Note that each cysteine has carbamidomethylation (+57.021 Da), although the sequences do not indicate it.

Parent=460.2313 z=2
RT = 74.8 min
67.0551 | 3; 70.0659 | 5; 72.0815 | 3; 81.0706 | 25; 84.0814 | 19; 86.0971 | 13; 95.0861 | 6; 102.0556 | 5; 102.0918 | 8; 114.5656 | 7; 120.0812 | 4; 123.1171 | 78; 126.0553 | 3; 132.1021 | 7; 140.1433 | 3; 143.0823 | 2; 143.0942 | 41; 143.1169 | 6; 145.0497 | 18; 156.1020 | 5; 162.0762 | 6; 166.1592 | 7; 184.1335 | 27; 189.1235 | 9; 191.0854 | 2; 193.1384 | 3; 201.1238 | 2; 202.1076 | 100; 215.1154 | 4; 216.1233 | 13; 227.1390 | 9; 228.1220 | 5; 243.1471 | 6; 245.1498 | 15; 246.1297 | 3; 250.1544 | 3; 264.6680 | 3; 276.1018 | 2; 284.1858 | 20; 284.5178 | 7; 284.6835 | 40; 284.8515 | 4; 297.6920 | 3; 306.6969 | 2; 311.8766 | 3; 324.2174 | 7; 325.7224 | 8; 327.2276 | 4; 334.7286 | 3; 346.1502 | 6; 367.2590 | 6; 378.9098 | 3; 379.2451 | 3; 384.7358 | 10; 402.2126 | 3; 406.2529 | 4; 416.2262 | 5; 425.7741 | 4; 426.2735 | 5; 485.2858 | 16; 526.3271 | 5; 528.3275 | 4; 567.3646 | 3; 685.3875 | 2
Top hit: SMGLNVEGL [strong]
Modified residues: none | Molecular formula: C38H66N10O14S | Calculated mass: 918.4481 Da | Mass error: -0.0 ppm | Bonds covered: 3 of 8 | Measured neutral mass: 918.448 Da | Residues whose order the peaks leave open: S1-G3, L4-E7
Matched peaks:
67.0551 | 3 (?); 70.0659 | 5 (?); 72.0815 | 3 (imm(V)); 81.0706 | 25 (?); 84.0814 | 19 (?); 86.0971 | 13 (imm(L/I)); 95.0861 | 6 (?); 102.0556 | 5 (imm(E)); 102.0918 | 8 (?); 114.5656 | 7 (?); 120.0812 | 4 (?); 123.1171 | 78 (?); 126.0553 | 3 (?); 132.1021 | 7 (y1); 140.1433 | 3 (?); 143.0823 | 2 (?); 143.0942 | 41 (?); 143.1169 | 6 (?); 145.0497 | 18 (?); 156.1020 | 5 (?); 162.0762 | 6 (?); 166.1592 | 7 (?); 184.1335 | 27 (?); 189.1235 | 9 (y2); 191.0854 | 2 (a2); 193.1384 | 3 (?); 201.1238 | 2 (?); 202.1076 | 100 (?); 215.1154 | 4 (?); 216.1233 | 13 (?); 227.1390 | 9 (?); 228.1220 | 5 (?); 243.1471 | 6 (?); 245.1498 | 15 (?); 246.1297 | 3 (?); 250.1544 | 3 (?); 264.6680 | 3 (?); 276.1018 | 2 (b3); 284.1858 | 20 (?); 284.5178 | 7 (?); 284.6835 | 40 (?); 284.8515 | 4 (?); 297.6920 | 3 (?); 306.6969 | 2 (?); 311.8766 | 3 (?); 324.2174 | 7 (?); 325.7224 | 8 (?); 327.2276 | 4 (?); 334.7286 | 3 (?); 346.1502 | 6 (?); 367.2590 | 6 (?); 378.9098 | 3 (?); 379.2451 | 3 (?); 384.7358 | 10 (?); 402.2126 | 3 (?); 406.2529 | 4 (?); 416.2262 | 5 (?); 425.7741 | 4 (?); 426.2735 | 5 (?); 485.2858 | 16 (?); 526.3271 | 5 (?); 528.3275 | 4 (?); 567.3646 | 3 (?); 685.3875 | 2 (?)

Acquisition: For digestion, trypsin was used. Fragmentation by HCD; spectra measured on Q Exactive HF-X.